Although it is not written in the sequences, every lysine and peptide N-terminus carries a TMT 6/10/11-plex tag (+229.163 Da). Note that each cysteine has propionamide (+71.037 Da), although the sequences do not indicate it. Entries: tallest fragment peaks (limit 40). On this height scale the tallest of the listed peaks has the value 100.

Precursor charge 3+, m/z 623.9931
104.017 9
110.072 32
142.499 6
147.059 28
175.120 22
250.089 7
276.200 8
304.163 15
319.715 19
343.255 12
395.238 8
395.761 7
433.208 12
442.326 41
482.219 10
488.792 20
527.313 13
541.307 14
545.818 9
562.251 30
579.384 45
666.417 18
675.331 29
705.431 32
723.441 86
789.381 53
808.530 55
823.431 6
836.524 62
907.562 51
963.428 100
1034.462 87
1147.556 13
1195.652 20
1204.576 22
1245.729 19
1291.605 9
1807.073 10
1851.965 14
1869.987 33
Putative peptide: IVHSGLACNIEEER
Match confidence: 99%
Runners-up: nothing close
Modified residues: only the fixed ones
Elemental formula: C76[13C]4H133N22[15N]O26S
Monoisotopic mass: 1868.9617 Da
Mass error: -2.3 ppm
Intensity explained: 83%
Bonds covered: 13 of 13
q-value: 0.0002
What each peak is:
110.072: imm H
175.120: y1
304.163: y2
343.255: b1
433.208: y3
442.326: b2
482.219: y7 2+
541.307: b8 2+
562.251: y4
579.384: b3
666.417: b4
675.331: y5
705.431: b5-H2O
723.441: b5
789.381: y6
808.530: a6
836.524: b6
907.562: b7
963.428: y7
1034.462: y8
1147.556: y9
1195.652: b9
1204.576: y10
1291.605: y11
1869.987: precursor

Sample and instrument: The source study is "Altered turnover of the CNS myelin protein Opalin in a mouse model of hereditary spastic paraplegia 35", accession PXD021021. Taxon: Mus musculus. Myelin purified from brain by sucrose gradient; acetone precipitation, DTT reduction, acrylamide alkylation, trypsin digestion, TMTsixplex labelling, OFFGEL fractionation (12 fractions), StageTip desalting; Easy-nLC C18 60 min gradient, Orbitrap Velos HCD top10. Sample details: material: brain myelin; mixed conditions: wild type and FA2H knockout at 6, 13 and 17 months. The digestion used trypsin. Analysis was carried out on LTQ Orbitrap Velos. Where isotope peaks gave a fragment's charge, it was converted to its singly charged m/z.